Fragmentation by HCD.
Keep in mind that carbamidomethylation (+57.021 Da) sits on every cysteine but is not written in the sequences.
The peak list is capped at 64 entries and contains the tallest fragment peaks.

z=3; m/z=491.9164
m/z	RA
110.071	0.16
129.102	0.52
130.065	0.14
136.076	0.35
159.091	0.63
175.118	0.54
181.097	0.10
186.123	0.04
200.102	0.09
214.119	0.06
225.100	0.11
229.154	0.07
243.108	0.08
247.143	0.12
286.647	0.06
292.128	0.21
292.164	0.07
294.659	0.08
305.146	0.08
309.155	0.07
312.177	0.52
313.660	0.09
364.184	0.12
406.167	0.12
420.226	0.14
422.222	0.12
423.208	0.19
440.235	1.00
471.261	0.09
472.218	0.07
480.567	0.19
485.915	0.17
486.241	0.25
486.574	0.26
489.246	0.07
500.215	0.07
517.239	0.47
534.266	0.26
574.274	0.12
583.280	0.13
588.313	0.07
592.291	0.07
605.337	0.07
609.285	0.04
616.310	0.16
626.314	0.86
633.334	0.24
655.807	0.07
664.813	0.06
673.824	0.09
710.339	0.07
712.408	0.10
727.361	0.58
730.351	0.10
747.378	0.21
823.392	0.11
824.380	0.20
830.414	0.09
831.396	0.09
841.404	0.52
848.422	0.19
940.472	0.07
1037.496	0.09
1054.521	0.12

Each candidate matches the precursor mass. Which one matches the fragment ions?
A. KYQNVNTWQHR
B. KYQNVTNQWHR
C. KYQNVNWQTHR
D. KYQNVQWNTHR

The answer is KYQNVNTWQHR, option A.

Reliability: 99%
Annotated peaks: y3 at 440.235, y4 at 626.314, immonium W at 159.091, y5 at 727.361, y1 at 175.118, y2 at 312.177, y6 at 841.404, b4-NH3 at 517.239, immonium Y at 136.076, b4 at 534.266, precursor-NH3 3+ isotope at 486.574, precursor-NH3 3+ at 486.241, b5 at 633.334, int. YQ at 292.128, b6 at 747.378, y6-NH3 at 824.380, y3-NH3 at 423.208, b7 at 848.422, precursor-H2O 3+ at 485.915, immonium H at 110.071, b5-NH3 at 616.310, b3 at 420.226, y9-NH3 2+ at 583.280, y3-H2O at 422.222, y8 at 1054.521, y5 2+ at 364.184, y6-H2O at 823.392, b6-NH3 at 730.351, b7-H2O at 830.414, y8-NH3 at 1037.496, b7-NH3 at 831.396, y4 2+ at 313.660, int. QN at 243.108, y4-NH3 2+ at 305.146, b2 at 292.164, y7 at 940.472, y5-NH3 at 710.339, a5 at 605.337, int. NV at 214.119, y10-NH3 2+ at 664.813, int. NV-CO at 186.123, y4-NH3 at 609.285